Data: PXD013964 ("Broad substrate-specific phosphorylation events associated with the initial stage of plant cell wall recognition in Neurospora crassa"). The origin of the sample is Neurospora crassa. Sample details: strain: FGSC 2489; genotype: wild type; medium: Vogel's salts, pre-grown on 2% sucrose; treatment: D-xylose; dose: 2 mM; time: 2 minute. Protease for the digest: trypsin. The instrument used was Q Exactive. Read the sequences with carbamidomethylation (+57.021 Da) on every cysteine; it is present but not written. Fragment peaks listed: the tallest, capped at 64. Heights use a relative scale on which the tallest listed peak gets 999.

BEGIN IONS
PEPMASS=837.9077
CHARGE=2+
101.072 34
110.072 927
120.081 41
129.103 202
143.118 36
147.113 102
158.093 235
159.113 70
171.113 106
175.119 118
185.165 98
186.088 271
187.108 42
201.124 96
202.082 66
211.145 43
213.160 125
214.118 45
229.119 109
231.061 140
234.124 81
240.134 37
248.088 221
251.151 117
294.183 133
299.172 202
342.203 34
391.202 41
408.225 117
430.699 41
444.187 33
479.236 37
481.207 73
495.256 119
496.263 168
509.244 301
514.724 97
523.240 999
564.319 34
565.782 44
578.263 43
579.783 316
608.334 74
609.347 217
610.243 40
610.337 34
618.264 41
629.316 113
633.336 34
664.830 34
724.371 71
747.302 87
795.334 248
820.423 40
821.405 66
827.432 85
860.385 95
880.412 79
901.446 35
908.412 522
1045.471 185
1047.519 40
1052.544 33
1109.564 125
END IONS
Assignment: NAIEHDDIHIVAVND [99%]
Calculated monoisotopic mass: 1673.8009 Da; Bonds covered: 9 of 14; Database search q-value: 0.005; From protein: Glyceraldehyde-3-phosphate dehydrogenase (gpd-1, P54118); Measured neutral mass: 1673.801 Da; Peptide ends: one end was not made by the enzyme; Stretches of unproven order: N1-A2, E4-D7, N14-D15
Fragment matches:
mz,ion
110.072,Imm-H
143.118,int. VA-28
158.093,a2
171.113,int. VA
185.165,int. IV-28
186.088,b2
201.124,int. DI-28
213.160,int. IV
214.118,int. VN
229.119,int. DI
231.061,y2-17
248.088,y2
251.151,int. IH
299.172,b3
481.207,int. HDDI
514.724,b9-17^2+
523.240,b9^2+
579.783,b10^2+
629.316,b11^2+
664.830,b12^2+
795.334,b7
880.412,a8
908.412,b8
1045.471,b9